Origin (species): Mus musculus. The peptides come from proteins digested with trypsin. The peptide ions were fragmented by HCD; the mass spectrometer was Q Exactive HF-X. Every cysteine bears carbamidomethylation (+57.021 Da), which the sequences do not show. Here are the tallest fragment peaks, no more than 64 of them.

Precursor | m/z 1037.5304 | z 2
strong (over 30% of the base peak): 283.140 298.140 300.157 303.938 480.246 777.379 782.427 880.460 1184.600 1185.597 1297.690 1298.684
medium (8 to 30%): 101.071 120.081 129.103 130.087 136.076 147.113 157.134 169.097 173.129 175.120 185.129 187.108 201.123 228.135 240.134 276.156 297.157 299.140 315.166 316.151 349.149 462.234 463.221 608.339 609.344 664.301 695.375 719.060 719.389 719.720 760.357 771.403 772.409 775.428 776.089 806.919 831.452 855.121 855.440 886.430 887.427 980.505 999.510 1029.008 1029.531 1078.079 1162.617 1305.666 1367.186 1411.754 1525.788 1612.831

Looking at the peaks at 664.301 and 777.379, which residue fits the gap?
The observed gap, 113.078, agrees with the residue mass of leucine or isoleucine (L/I), 113.084.

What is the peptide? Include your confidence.
DSIFSNLIGQLDYKGFEK
Estimated confidence: 99%

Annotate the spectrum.
1184.600 (y10), 298.140 (b3-H2O), 777.379 (b7), 1297.690 (y11), 480.246 (y4), 120.081 (immonium F), 129.103 (y1-H2O), 771.403 (y6), 316.151 (b3), 760.357 (b7-NH3), 999.510 (y8), 463.221 (b4), 297.157 (int SNL-H2O), 608.339 (y5), 887.427 (y7 M+1), 147.113 (y1), 886.430 (y7), 101.071 (immonium Q), 664.301 (b6), 1029.008 (precursor-NH3++), 315.166 (int SNL), 136.076 (immonium Y), 462.234 (y4-H2O), 130.087 (y1-NH3), 276.156 (y2), 349.149 (int FSN)